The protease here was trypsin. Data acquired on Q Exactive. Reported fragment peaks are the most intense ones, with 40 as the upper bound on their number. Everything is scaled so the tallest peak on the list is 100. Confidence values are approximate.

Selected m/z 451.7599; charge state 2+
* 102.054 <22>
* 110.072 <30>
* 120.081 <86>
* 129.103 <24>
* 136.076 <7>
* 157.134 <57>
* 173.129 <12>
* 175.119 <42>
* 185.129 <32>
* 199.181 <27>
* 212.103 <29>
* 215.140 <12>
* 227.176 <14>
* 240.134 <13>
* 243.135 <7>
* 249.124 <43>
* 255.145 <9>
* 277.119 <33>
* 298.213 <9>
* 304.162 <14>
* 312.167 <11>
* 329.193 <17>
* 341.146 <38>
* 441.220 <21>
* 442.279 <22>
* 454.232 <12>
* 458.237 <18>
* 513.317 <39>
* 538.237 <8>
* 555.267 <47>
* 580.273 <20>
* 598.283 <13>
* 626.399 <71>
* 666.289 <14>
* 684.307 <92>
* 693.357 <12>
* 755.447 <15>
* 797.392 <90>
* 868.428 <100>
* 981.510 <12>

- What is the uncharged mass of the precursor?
  That works out to 901.505 Da: (m/z − 1.00728) × 2.

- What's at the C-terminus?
  Arginine, R.

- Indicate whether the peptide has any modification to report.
  No modifications to list.

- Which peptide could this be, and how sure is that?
  FEIALGPR, 0.99

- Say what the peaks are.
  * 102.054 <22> imm E
* 110.072 <30> unknown
* 120.081 <86> imm F
* 129.103 <24> unknown
* 136.076 <7> unknown
* 157.134 <57> unknown
* 173.129 <12> unknown
* 175.119 <42> y1
* 185.129 <32> unknown
* 199.181 <27> unknown
* 212.103 <29> unknown
* 215.140 <12> unknown
* 227.176 <14> unknown
* 240.134 <13> unknown
* 243.135 <7> unknown
* 249.124 <43> a2
* 255.145 <9> y2-NH3
* 277.119 <33> b2
* 298.213 <9> int(IAL)
* 304.162 <14> unknown
* 312.167 <11> y3-NH3
* 329.193 <17> y3
* 341.146 <38> unknown
* 441.220 <21> unknown
* 442.279 <22> y4
* 454.232 <12> unknown
* 458.237 <18> unknown
* 513.317 <39> y5
* 538.237 <8> unknown
* 555.267 <47> unknown
* 580.273 <20> unknown
* 598.283 <13> unknown
* 626.399 <71> y6
* 666.289 <14> unknown
* 684.307 <92> unknown
* 693.357 <12> unknown
* 755.447 <15> y7
* 797.392 <90> unknown
* 868.428 <100> unknown
* 981.510 <12> unknown

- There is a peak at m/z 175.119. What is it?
  The peak at m/z 175.119 is the ion y1, which here means the last residue (R), charge 1+.